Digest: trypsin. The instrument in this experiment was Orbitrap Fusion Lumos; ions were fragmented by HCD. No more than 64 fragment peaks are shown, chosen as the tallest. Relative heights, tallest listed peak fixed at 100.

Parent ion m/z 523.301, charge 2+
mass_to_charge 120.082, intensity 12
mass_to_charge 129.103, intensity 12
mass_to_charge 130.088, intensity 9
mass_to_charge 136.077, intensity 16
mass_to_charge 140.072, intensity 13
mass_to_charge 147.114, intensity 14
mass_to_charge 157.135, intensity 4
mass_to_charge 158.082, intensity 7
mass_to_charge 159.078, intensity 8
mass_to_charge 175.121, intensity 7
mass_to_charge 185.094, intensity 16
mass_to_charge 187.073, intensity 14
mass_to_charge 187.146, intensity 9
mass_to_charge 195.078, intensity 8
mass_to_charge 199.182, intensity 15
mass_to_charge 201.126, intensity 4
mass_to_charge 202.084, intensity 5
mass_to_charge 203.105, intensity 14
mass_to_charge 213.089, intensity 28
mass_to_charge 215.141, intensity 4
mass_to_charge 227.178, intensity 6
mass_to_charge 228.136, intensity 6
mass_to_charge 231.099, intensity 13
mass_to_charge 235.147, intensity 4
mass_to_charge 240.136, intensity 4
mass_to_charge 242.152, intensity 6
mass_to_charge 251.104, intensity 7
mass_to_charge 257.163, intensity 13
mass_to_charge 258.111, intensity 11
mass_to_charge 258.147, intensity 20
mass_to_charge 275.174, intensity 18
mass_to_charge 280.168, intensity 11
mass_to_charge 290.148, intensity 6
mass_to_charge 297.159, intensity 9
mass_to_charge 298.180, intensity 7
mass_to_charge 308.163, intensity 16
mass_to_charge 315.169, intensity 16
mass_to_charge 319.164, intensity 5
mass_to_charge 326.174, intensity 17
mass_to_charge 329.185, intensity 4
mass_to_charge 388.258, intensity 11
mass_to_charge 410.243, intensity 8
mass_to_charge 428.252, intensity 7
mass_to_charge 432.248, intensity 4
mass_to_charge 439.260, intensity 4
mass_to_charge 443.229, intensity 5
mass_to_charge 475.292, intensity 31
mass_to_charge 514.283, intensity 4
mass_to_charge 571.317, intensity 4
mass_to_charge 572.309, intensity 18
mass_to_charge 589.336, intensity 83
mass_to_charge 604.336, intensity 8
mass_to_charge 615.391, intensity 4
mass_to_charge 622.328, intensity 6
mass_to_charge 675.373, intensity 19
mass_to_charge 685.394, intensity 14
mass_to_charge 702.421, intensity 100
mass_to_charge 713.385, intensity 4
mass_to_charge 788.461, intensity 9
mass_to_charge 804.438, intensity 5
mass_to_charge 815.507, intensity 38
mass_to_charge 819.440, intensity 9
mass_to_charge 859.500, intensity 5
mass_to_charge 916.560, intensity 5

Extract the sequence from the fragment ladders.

The precursor appears at m/z 523.301 with charge 2+; its neutral mass is 1044.587 Da.

The y-ion series, read from the C-terminus, with a start of 19.018 (water plus a proton):
y1 147.114: +128.096 = K
y2 275.174: +128.060 = Q
y3 388.258: +113.084 = L/I
y4 475.292: +87.034 = S
y5 589.336: +114.044 = N
y6 702.421: +113.085 = L/I
y7 815.507: +113.086 = L/I
y8 916.560: +101.053 = T
What remains between the final y ion and the whole peptide (MH+)? 129.03 = E

In the b series, reading runs from the N-terminus and begins at a proton (1.007):
b2 231.099: +230.092 = perhaps E + T, or M + V (order unknown)
b? 571.317: +340.218 = an open gap

ETLLNSLQK is the matched peptide, and its calculated mass is 1044.582 Da. Caveat: nothing in these steps tells L from I.

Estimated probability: 99%
Ion assignments:
702.421 y6+
589.336 y5+
815.507 y7+
475.292 y4+
213.089 b2-H2O+
258.147 y2-NH3+
572.309 y5-NH3+
275.174 y2+
326.174 b3-H2O+
315.169 int LNS
199.182 int LL-CO
203.105 a2+
147.114 y1+
685.394 y6-NH3+
231.099 b2+
257.163 y2-H2O+
129.103 y1-H2O+
388.258 y3+
187.146 int TL-CO
297.159 int LNS-H2O
130.088 y1-NH3+
428.252 int LLNS
228.136 int LN
227.178 int LL
242.152 int LQ
202.084 int NS
916.560 y8+
443.229 int NSLQ
201.126 int SL
215.141 int TL
439.260 b4-H2O+
571.317 b5+
329.185 int SLQ